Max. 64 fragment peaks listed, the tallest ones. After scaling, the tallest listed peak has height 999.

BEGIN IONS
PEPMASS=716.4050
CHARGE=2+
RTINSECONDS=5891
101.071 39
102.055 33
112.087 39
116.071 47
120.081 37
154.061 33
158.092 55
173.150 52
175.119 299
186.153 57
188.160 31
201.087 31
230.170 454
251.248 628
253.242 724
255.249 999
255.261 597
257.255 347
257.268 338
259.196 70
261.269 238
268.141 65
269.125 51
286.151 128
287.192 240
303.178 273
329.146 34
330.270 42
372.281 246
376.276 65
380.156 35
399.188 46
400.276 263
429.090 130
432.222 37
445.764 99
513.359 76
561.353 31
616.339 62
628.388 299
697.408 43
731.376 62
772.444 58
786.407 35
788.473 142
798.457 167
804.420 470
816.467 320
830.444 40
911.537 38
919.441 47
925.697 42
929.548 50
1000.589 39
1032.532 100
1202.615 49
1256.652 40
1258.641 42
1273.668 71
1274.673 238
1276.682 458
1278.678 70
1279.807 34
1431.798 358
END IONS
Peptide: [+229.1629]-GIIDSTIAEQR, probability 99%
PTMs: a TMT 6/10/11-plex tag on the N-terminus; Monoisotopic mass: 1430.7932 Da; Share of listed intensity explained: 43%; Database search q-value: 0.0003; Order not shown by the fragments: S5-T6
What each peak is: {"804.42": "y7", "230.17": "whole tag", "1431.80": "precursor", "816.47": "b6", "628.39": "b4", "175.12": "y1", "303.18": "y2", "400.28": "b2", "372.28": "a2", "287.19": "b1", "798.46": "b6-H2O", "788.47": "a6", "286.15": "y2-NH3", "1032.53": "y9", "513.36": "b3", "259.20": "a1", "616.34": "y5", "158.09": "y1-NH3", "929.55": "b7", "919.44": "y8", "697.41": "b5-H2O", "1000.59": "b8", "101.07": "Q immonium", "112.09": "R-NH3 immonium", "911.54": "b7-H2O", "432.22": "y3", "786.41": "y7-H2O", "329.15": "internal-AEQ", "102.06": "E immonium"}

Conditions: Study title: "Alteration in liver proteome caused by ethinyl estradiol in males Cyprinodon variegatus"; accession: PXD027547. The specimen is from Cyprinodon variegatus. Recorded for this sample: run type: fraction series; material: liver; sex: male; TMT mix: 5 ethinyl estradiol 100 ng/L pools and 5 solvent control (DMSO) pools; time: 7 days exposure. The digestion used trypsin. What were the spectra measured on? LTQ Orbitrap Elite.